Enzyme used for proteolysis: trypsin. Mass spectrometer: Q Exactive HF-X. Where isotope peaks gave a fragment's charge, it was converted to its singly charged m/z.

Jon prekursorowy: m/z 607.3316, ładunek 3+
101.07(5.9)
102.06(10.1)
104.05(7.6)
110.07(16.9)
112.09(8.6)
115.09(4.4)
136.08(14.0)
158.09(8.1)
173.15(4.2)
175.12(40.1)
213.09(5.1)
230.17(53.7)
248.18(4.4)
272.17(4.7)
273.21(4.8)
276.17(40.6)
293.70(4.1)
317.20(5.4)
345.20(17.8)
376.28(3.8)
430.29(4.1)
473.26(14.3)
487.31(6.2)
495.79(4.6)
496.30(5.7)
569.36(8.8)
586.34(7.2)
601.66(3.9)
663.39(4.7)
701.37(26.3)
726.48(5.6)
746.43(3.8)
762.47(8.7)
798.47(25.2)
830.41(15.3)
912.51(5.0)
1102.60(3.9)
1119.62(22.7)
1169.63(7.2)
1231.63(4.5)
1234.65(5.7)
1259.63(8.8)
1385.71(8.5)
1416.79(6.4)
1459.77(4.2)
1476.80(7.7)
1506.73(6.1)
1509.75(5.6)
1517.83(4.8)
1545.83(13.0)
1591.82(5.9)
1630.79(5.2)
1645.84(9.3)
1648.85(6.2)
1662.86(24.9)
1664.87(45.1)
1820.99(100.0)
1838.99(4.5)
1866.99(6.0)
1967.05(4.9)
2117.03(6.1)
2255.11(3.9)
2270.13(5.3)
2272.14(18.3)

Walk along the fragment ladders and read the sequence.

For precursor m/z 607.3316 and charge 3+: neutral mass 1818.973 Da.

Stepping through the y ions from the C-terminus, beginning from water plus a proton (19.018):
y1 175.12: +156.10 = R
y2 276.17: +101.05 = T
y4 762.47: +486.30 = a mass that would fit E + K(+229.16)
y(n) 1119.62: +357.15 = a stretch that the mass alone does not identify
y(n) 1234.65: +115.03 = D
Taking the last y ion from MH+ leaves 585.33 = a stretch that the mass alone does not identify

From the N-terminus, the b series, with one proton (1.007) as its origin:
b1 345.20: +344.19 = D with the terminal +229.16
b2 473.26: +128.06 = Q
b3 586.34: +113.08 = L/I
b4 701.37: +115.03 = D
b5 830.41: +129.04 = E

From b 830.41, y 762.47 and the neutral mass: 228.11 = a mass that would fit D + L/I, or E + V, or M + P

These singly charged ions give only part of the sequence: (tmt)-DQLDE[gap 228.11][gap 486.30]TR. Each L may be isoleucine.

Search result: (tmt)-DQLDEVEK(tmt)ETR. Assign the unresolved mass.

- VE: calculated 228.111, observed 228.11
- K(tmt)E: calculated 486.300, observed 486.30
Its calculated mass is 1818.973 Da, and the precursor gives 1818.973.

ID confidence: firm
Peak assignments:
101.07,Q immonium
102.06,E immonium
112.09,R-NH3 immonium
158.09,y1-NH3
175.12,y1
230.17,whole tag
276.17,y2
317.20,a1
345.20,b1
473.26,b2
495.79,y6++
496.30,y6++ iso1
586.34,b3
701.37,b4
762.47,y4
830.41,b5
1102.60,y7-NH3
1119.62,y7
1234.65,y8